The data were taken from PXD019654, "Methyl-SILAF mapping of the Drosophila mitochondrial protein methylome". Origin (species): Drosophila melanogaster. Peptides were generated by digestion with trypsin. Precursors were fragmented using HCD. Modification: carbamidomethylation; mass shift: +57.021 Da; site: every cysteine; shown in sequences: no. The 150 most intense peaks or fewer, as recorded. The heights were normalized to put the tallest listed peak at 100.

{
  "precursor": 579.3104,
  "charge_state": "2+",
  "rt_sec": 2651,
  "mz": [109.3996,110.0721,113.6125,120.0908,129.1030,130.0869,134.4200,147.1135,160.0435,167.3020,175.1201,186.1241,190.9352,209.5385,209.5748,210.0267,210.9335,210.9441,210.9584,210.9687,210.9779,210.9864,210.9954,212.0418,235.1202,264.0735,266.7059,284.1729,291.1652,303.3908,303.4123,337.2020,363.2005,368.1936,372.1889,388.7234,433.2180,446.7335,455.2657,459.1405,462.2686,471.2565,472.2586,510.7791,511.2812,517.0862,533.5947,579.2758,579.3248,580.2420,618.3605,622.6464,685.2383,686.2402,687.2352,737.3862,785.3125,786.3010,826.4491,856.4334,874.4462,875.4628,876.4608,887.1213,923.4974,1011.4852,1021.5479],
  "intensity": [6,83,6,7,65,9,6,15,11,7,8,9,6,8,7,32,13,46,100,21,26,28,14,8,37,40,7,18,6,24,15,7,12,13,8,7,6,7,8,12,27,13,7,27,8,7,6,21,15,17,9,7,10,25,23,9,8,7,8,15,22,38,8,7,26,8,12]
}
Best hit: HPPQDSVLHK
Confidence in the match: 99%
Modifications: none
Formula: C51H80N16O15
Monoisotopic mass: 1156.5989 Da
Mass error: +6.3 ppm
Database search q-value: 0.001
Source protein: MICOS complex subunit (Mic26-27, Q9VEY5)
Ion assignments: 110.0721: imm H, 129.1030: y1-H2O, 130.0869: y1-NH3, 147.1135: y1, 235.1202: b2, 284.1729: y2, 510.7791: y9²⁺, 511.2812: y9²⁺ 13C, 826.4491: y7, 856.4334: b8-H2O, 874.4462: b8, 923.4974: y8